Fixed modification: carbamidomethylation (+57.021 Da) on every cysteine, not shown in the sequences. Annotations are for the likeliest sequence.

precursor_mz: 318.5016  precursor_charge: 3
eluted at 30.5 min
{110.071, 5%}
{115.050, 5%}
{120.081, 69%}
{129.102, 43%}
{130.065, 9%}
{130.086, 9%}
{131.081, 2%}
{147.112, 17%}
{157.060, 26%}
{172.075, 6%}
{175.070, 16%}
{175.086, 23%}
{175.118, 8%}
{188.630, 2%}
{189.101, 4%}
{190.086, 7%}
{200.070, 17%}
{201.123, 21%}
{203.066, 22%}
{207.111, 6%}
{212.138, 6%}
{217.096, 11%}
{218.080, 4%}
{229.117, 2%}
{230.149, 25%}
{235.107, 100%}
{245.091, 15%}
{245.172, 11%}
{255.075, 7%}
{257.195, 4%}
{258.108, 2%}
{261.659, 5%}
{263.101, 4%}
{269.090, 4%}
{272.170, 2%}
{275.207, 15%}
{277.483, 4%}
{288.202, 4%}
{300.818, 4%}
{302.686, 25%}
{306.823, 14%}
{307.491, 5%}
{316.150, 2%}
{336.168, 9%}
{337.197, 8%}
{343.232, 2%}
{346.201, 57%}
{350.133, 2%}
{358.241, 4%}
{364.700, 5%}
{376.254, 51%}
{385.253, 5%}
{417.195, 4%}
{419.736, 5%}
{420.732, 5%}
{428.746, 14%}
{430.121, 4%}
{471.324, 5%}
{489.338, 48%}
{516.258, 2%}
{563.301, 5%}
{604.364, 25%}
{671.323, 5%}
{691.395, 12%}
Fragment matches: y1+ +K (147.11); y2+ +K (275.21); y3+ +T (376.25); y3++ (188.63); y4+ +I (489.34); y4++ (245.17); y5+ +D (604.36); y5++ (302.69); y6+ +S (691.40); y6++ (346.20); y7++ +F (419.74); b2+ +DF (263.10); b3+ +S (350.13); y1-H2O+ (129.10); y1-NH3+ (130.09); y2-H2O+ (257.20); y3-H2O+ (358.24); y4-H2O+ (471.32); y6-H2O++ (337.20); b2-H2O+ (245.09); a2+ (235.11); int(SD-CO) (175.07); int(DI-CO) (201.12); int(SD) (203.07); int(TK-H2O) (212.14); int(DI) (229.12); int(TK) (230.15); int(SDI) (316.15); int(ITK) (343.23); int(SDIT) (417.20); immonium F (120.08)
Peptide call: DFSDITKK (prob. 0.99)
Mass error: -3.8 ppm | Protein: Nucleolar RNA helicase 2 (DDX21, Q9NR30) | Position in protein: 279-286 | Protein's organism: Homo sapiens | Neutral mass: 952.483 Da | Residues the ladder does not order: none

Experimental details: The material is from Homo sapiens. Protein digestion was performed with trypsin. For these spectra the fragmentation method was HCD.